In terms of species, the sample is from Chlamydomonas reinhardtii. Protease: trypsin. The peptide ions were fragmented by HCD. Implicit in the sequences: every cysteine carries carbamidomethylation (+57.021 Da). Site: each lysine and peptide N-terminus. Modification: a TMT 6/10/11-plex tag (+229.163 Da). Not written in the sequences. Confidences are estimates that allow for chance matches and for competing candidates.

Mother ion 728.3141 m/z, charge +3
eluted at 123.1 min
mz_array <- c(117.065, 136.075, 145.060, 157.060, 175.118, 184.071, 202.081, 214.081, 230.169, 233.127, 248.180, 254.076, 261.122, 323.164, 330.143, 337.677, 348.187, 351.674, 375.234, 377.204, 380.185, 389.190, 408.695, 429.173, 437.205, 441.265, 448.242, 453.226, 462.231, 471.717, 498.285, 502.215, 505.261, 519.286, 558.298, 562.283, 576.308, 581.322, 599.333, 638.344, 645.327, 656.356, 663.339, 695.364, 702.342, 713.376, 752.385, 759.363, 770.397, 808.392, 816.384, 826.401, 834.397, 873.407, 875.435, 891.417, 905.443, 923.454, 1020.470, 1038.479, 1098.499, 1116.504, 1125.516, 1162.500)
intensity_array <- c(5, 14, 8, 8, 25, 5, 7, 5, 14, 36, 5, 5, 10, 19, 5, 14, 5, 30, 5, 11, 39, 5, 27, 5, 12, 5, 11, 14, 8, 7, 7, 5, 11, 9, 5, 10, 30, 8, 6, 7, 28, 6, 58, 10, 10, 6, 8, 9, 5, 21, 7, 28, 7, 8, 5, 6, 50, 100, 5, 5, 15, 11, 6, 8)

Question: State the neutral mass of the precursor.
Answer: 2181.920 Da, from (m/z − 1.00728) × 3.

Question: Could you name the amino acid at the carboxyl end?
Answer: Arginine, written R.

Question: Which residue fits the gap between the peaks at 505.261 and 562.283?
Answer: It works out to 57.022, which fits glycine (G) (residue mass 57.021).

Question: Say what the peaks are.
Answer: internal GS-CO (117.07); immonium Y (136.08); internal GS (145.06); y1 (175.12); internal GGS-H2O (184.07); internal GGS (202.08); whole tag (230.17); internal PY-CO (233.13); internal PY (261.12); y3 (375.23); b1 (377.20); b3-CH4SO (441.27); b2 (448.24); y9-H2O++ (453.23); y9++ (462.23); b4-CH4SO (498.29); b3 (505.26); y5 (519.29); y6-H2O (558.30); b4 (562.28); y6 (576.31); y7 (663.34); b6-H3PO4 (702.34); b7-H3PO4 (759.36); y8-H2O (808.39); b8-H3PO4 (816.38); y8 (826.40); b9-H3PO4 (873.41); y9-H2O (905.44); y9 (923.45); y10-H2O (1020.47); y10 (1038.48); y11 (1125.52); b12-H3PO4 (1162.50)

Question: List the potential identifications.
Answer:
  M[+15.9949]AGGT[+79.9663]GGGGSSDPYSGGSSLR - 99%

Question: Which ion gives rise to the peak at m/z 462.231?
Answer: For m/z 462.231, the assignment is y9++: the last 9 residues (PYSGGSSLR), charge 2+.

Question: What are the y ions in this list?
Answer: y1, y3, y5, y6, y7, y8, y9, y10 and y11.

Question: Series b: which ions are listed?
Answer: b1, b2, b3 and b4.